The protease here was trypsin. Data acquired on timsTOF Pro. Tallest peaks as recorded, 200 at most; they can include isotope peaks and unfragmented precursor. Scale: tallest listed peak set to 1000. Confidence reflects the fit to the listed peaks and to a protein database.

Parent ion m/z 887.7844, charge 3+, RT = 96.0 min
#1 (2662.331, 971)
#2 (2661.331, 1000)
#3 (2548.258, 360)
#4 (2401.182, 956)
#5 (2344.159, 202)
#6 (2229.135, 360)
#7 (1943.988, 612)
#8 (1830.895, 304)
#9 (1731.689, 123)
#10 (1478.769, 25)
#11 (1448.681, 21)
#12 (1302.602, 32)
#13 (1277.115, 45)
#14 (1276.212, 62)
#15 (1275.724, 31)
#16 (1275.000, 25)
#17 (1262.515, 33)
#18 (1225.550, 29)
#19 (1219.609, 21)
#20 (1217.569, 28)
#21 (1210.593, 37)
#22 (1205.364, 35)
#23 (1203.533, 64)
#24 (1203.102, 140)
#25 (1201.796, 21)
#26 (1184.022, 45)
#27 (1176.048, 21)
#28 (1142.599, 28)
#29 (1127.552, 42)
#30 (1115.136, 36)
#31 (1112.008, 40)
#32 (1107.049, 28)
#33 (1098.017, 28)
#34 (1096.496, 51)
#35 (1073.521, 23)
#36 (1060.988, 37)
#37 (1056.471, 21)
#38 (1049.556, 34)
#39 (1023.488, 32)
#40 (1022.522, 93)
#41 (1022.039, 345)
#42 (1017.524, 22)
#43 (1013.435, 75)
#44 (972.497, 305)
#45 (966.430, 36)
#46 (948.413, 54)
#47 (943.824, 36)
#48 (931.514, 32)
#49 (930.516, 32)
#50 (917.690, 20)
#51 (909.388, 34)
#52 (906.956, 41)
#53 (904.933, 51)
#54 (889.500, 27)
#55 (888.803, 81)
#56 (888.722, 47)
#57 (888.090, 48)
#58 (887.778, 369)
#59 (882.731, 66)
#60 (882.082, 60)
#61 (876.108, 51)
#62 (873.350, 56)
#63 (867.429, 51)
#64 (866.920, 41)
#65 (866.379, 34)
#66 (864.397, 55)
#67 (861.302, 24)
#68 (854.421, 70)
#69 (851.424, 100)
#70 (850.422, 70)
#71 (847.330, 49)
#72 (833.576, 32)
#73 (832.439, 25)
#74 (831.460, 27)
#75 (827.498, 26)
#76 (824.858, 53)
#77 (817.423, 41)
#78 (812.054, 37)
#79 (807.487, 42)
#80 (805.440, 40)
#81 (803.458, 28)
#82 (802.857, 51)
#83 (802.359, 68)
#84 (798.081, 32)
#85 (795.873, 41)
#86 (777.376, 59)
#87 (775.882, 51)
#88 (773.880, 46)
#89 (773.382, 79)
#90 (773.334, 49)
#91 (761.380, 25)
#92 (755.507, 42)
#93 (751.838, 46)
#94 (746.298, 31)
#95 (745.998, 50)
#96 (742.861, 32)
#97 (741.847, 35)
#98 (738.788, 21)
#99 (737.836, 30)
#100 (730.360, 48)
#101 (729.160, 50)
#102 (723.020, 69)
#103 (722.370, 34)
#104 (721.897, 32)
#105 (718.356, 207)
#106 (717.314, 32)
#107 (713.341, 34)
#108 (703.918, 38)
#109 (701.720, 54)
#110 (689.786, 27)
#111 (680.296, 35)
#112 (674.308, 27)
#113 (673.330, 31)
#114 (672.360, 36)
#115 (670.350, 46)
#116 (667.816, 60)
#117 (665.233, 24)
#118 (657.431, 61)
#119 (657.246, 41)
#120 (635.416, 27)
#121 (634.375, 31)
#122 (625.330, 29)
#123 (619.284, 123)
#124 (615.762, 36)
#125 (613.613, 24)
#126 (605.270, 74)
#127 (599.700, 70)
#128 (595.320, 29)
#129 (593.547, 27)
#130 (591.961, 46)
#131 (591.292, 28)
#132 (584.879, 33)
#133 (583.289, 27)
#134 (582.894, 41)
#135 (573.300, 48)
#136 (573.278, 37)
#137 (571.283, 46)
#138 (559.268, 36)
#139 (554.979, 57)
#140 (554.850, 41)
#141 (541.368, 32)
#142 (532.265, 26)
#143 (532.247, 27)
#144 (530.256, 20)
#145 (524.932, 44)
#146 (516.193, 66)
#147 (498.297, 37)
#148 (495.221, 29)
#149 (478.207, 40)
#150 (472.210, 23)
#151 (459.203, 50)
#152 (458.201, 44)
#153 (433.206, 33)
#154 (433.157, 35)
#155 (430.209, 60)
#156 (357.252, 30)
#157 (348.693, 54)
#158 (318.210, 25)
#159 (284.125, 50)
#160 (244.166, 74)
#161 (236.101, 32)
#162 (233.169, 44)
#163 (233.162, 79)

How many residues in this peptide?
23 residues long.

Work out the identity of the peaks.
y2 244.166
y3 357.252
y5 541.368
y14++ 773.382
y16 1830.895
y17 1943.988
y17++ 972.497
y18++ 1022.039
y19 2229.135
y20 2344.159
y21 2401.182
y22 2548.258
b4 433.206
b5 619.284
b6 718.356
b8 930.516
b18++ 1060.988
b19++ 1096.496
y16-H2O++ 906.956
a2 233.162
a5 591.292
precursor+++ 887.778
precursor 2661.331
int(GDWV) 458.201
y14++ M+1 773.880
b8 M+1 931.514
precursor M+1 2662.331

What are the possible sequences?
IFGDWVLVWSTTDHDGYQALIPK [firm, 99%]

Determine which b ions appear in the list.
b4, b5, b6, b8, b18 and b19.